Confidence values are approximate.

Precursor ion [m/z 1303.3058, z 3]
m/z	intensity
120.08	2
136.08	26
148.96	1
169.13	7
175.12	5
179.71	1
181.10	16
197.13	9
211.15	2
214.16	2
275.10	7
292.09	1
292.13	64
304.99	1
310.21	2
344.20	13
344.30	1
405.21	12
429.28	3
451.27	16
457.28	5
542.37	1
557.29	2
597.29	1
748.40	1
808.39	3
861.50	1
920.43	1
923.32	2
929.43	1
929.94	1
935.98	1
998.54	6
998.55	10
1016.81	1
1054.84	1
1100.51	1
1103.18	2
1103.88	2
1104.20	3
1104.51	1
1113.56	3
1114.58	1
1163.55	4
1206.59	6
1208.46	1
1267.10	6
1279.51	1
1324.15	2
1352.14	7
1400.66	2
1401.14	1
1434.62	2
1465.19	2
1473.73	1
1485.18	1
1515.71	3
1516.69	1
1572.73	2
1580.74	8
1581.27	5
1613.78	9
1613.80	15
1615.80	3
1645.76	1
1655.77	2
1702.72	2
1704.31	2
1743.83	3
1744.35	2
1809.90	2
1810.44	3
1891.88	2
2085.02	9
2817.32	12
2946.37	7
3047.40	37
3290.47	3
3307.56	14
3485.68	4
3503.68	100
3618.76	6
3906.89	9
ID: YQLPVFITENGLGEFDKVEDGTVQDDYRIDYLR - very high, 99%
Modifications: none; Elemental formula: C176H263N43O58; Theoretical neutral mass: 3906.8952 Da; Precursor error: +0.1 ppm; Share of listed intensity explained: 76%; Cleavages seen: 17 of 32; Source protein: Aryl-phospho-beta-D-glucosidase BglC (bglC, P42403); Species: Bacillus subtilis; Residues whose order the peaks leave open: Y1-Q2, P4-V5, G11-L12, G13-F15, K17-V18, E19-D20, G21-D25, Y27-D30, Y31-L32
Peaks accounted for:
ion	m/z
y1	175.12
y3	451.27
y7	998.54
y8	1113.56
y8²⁺	557.29
y13	1613.80
y15²⁺	929.43
y17	2085.02
y18²⁺	1100.51
y21²⁺	1267.10
y23²⁺	1352.14
y24	2817.32
y25	2946.37
y26	3047.40
y27²⁺	1580.74
y28	3307.56
y30	3503.68
b2	292.13
b3	405.21
b6	748.40
b7	861.50
y15-H2O²⁺	920.43
y24-NH3²⁺	1400.66
y25-NH3²⁺	1465.19
y26-NH3²⁺	1515.71
y28-NH3²⁺	1645.76
y30-H2O	3485.68
y30-NH3²⁺	1743.83
b2-NH3	275.10
int. PV-CO	169.13
int. PV	197.13
int. LP	211.15
int. LPV	310.21
int. PVF	344.20
int. LPVF	457.28
immonium F	120.08
immonium Y	136.08

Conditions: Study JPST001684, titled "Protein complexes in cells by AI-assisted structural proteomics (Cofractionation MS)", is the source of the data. Taxonomy: Bacillus subtilis subsp. subtilis str. 168. The sample: strain: 168. enzyme=trypsin. The instrument used was Q Exactive.